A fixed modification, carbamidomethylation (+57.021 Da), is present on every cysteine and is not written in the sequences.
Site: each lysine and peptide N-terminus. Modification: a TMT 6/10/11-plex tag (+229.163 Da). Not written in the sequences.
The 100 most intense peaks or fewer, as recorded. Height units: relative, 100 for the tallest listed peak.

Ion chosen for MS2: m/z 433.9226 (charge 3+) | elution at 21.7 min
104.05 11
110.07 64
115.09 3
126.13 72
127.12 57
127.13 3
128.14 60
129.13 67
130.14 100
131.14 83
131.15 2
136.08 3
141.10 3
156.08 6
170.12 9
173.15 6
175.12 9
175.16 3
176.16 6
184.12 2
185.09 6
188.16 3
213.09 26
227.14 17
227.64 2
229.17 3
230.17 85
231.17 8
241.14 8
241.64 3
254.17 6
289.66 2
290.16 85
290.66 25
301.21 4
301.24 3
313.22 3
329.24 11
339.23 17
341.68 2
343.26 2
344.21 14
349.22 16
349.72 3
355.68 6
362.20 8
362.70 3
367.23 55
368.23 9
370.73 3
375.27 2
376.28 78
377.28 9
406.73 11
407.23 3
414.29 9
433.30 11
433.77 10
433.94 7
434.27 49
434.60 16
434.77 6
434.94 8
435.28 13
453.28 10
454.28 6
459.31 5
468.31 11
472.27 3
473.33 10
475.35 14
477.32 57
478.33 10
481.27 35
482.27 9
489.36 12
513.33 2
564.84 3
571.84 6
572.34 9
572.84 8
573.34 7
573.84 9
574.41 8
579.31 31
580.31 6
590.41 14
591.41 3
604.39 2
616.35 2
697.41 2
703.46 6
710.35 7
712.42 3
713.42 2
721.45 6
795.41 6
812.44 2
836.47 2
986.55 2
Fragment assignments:
- 376.28: y1
- 477.32: y2
- 590.41: y3
- 721.45: y4
- 836.47: y5
- 367.23: b1
- 184.12: b1^2
- 579.31: b3
- 290.16: b3^2
- 710.35: b4
- 355.68: b4^2
- 459.31: y2-H2O
- 339.23: a1
- 185.09: internal PD-CO
- 213.09: internal PD
- 104.05: imm. M
- 110.07: imm. H
- 230.17: cleaved tag
- 126.13: reporter ion
- 127.12: reporter ion
- 127.13: reporter ion
- 128.14: reporter ion
- 129.13: reporter ion
- 130.14: reporter ion
- 131.14: reporter ion
- 131.15: reporter ion
- 231.17: cleaved tag 13C
- 290.66: b3^2 13C
- 368.23: b1 13C
- 377.28: y1 13C
- 580.31: b3 13C
- 591.41: y3 13C
Peptide: HPDMLTK
Certainty: almost certain, 99%
Modified residues: only the fixed ones; Calculated mass: 1298.7422 Da; Cleavages seen: 6 of 6; Protein match: Carboxypeptidase B2 (CPB2, Q96IY4); Location: 140-146; Protein's organism: Homo sapiens; Measured neutral mass: 1298.746 Da; Order taken from the database: none

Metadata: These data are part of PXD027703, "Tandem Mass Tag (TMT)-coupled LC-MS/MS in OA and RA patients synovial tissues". Sample: Homo sapiens. Conditions of this sample: run type: fraction series; material: synovial tissue; mixed groups: rheumatoid arthritis pools and osteoarthritis pools; extract: high pH reversed-phase peptide fraction. The protease used was trypsin. Which instrument and fragmentation? Q Exactive and HCD.